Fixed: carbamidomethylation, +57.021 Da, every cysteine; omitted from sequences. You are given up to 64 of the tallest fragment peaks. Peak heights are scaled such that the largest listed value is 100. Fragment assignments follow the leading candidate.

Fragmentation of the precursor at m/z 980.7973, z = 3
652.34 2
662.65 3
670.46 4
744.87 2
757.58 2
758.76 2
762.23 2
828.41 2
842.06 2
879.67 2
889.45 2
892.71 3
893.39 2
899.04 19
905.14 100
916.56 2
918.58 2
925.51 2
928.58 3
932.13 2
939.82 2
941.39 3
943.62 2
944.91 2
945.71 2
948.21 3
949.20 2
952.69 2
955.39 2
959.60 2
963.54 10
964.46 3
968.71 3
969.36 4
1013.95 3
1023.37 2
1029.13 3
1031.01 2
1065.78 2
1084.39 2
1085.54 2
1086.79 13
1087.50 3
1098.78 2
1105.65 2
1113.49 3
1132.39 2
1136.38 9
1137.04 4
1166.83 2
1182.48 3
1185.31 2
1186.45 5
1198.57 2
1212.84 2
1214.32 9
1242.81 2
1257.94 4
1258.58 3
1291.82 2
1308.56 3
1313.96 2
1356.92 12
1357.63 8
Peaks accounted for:
ion	m/z
y15²⁺	842.06
y16²⁺	899.04
y17²⁺	963.54
y19²⁺	1086.79
y20²⁺	1136.38
y22²⁺	1214.32
y25²⁺	1356.92
y25³⁺	905.14
b7	670.46
b9	916.56
b12	1258.58
Best hit: IDPTSGVVFVENCPTPGAGSCIDYEKK, 99%
Mods: only the fixed ones
Mass error: +0.7 ppm
Explained intensity: 58%
Bond coverage: 8 of 26
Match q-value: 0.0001
Measured neutral mass: 2939.370 Da
Residues whose order the peaks leave open: I1-D2, P3-S5, G6-V7, C13-K27

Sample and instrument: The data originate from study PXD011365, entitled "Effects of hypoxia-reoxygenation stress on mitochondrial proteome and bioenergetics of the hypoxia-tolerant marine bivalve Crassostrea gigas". The sample was sourced from Magallana gigas. Conditions of this sample: material: gill mitochondria; extract: phosphoprotein-enriched mitochondrial proteins. Enzymatic digestion was performed using trypsin. The fragment scans are low resolution (about ±0.5 m/z).